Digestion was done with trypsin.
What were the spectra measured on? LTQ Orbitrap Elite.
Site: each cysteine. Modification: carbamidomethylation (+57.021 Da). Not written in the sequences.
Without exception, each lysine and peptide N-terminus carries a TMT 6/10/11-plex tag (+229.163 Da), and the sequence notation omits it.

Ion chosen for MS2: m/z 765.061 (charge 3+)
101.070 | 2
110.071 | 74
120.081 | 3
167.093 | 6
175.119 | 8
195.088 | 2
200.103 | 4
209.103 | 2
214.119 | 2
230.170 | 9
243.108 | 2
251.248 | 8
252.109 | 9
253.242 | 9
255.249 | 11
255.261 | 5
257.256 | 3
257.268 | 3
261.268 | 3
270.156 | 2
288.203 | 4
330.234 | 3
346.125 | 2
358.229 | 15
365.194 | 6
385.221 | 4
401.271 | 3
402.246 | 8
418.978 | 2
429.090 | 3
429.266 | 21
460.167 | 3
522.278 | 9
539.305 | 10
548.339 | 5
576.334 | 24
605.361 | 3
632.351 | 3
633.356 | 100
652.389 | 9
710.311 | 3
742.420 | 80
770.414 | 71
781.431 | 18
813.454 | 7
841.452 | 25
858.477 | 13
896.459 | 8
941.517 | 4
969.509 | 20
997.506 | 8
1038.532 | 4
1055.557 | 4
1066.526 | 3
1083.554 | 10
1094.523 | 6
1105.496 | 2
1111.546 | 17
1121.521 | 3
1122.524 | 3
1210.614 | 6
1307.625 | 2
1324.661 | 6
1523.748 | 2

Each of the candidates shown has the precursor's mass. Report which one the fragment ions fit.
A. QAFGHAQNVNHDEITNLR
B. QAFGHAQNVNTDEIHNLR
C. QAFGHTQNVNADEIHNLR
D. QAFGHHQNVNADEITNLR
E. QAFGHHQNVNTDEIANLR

Answer: B

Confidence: confident, 99%
Peak identities: 633.356 = b4, 742.420 = a5, 110.071 = imm(H), 770.414 = b5, 841.452 = b6, 576.334 = b3, 429.266 = b2, 969.509 = b7, 781.431 = y6, 1111.546 = y9, 358.229 = b1, 1083.554 = b8, 539.305 = y4, 230.170 = tag ion, 252.109 = int. HN, 522.278 = y4-NH3, 652.389 = y5, 997.506 = y8, 402.246 = y3, 896.459 = y7, 175.119 = y1, 813.454 = a6, 1324.661 = y11, 1094.523 = y9-NH3, 1210.614 = y10, 365.194 = int. IHN, 167.093 = int. GH-CO, 548.339 = a3, 941.517 = a7, 288.203 = y2, 1055.557 = a8, 200.103 = int. AQ, 385.221 = y3-NH3, 401.271 = a2, 1066.526 = b8-NH3, 120.081 = imm(F), 460.167 = int. NTDE, 605.361 = a4, 330.234 = a1, 209.103 = int. HA, 1523.748 = y13, 101.070 = imm(Q), 270.156 = y4++, 1307.625 = y11-NH3, 195.088 = int. GH, 346.125 = int. TDE, 243.108 = int. QN, 214.119 = int. NV